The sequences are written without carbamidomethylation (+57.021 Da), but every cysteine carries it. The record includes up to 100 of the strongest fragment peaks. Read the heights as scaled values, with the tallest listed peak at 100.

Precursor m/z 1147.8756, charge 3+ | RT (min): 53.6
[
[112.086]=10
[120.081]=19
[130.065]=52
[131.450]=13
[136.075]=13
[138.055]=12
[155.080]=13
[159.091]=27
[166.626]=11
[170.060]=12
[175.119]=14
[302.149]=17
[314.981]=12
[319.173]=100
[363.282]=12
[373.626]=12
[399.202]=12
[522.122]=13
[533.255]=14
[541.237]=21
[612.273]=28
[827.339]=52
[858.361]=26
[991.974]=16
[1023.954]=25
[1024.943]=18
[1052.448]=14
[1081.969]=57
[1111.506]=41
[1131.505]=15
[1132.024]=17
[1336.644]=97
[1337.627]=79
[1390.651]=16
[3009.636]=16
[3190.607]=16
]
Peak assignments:
m/z 175.119: y1+ +R
m/z 319.173: y3+ +GS
m/z 858.361: y7+
m/z 1111.506: y10+ +PGV
m/z 1336.644: y12+ +PQ
m/z 1081.969: y18++
m/z 1131.505: y19++ +V
m/z 302.149: y3-NH3+
m/z 1024.943: y17-NH3++
m/z 541.237: b5-NH3+
m/z 612.273: b6-NH3+
m/z 155.080: PG internal
m/z 827.339: PWNYHE internal
m/z 112.086: Imm-R-NH3
m/z 120.081: Imm-F
m/z 136.075: Imm-Y
m/z 159.091: Imm-W
Candidate: WSGLNAIQFYVPWNYHEPQPGVYNFN(+0.98)GSR (85%)
Chemical formula: C162H217N41O44
Mass error: +1.4 ppm
Intensity explained: 60%
Bonds covered: 7 of 28
Protein's organism: Homo sapiens
Order taken from the database: W1-Y10, P12-E17, P18-Q19, P20-V22, Y23-N26, G27-S28

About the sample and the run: In terms of species, the sample is from Homo sapiens. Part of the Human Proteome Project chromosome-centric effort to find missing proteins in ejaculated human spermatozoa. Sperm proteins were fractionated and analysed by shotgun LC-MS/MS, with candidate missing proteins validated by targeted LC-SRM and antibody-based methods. The sample: material: ejaculated spermatozoa. Enzymatic digestion was performed using trypsin. The experiment used HCD for fragmentation.